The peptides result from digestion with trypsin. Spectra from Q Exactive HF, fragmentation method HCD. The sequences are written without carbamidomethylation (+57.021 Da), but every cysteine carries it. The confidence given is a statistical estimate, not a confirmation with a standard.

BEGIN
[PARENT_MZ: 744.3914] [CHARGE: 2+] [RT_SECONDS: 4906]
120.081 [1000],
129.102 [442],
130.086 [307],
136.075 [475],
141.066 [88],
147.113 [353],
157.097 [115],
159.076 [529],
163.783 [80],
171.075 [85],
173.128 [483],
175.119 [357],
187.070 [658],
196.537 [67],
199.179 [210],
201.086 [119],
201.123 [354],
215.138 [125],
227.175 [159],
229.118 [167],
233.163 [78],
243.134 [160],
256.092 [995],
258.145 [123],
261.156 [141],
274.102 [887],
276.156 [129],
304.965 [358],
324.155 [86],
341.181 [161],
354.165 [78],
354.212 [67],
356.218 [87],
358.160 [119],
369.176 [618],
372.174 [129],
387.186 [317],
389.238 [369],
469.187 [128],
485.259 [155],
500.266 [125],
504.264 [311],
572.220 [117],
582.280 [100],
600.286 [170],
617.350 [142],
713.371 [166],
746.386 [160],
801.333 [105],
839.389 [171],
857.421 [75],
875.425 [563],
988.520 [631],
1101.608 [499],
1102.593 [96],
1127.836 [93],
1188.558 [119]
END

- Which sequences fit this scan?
  * N[+0.9840]ASILLEELDLEK (confident)

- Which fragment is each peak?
  256.092 -> b3-H2O, 274.102 -> b3, 187.070 -> b2, 988.520 -> y8, 369.176 -> b4-H2O, 875.425 -> y7, 159.076 -> a2, 1101.608 -> y9, 173.128 -> int SI-CO, 129.102 -> y1-H2O, 389.238 -> y3, 201.123 -> int SI, 147.113 -> y1, 387.186 -> b4, 504.264 -> y4, 130.086 -> y1-NH3, 199.179 -> int IL-CO, 229.118 -> int LD, 746.386 -> y6, 243.134 -> int LE, 227.175 -> int IL, 485.259 -> int LLEE, 617.350 -> y5, 276.156 -> y2, 372.174 -> int LEE, 215.138 -> int LE-CO, 500.266 -> b5, 258.145 -> y2-H2O, 358.160 -> int ELD, 356.218 -> int LLE, 354.165 -> int LEE-H2O, 857.421 -> y7-H2O

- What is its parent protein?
  Ankyrin repeat domain-containing protein 17 (Ankrd17, Q99NH0), residues 1451 to 1463.

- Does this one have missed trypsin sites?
  Zero.

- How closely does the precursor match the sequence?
  The mass error is -5.6 ppm, as the calculated m/z is 744.3956.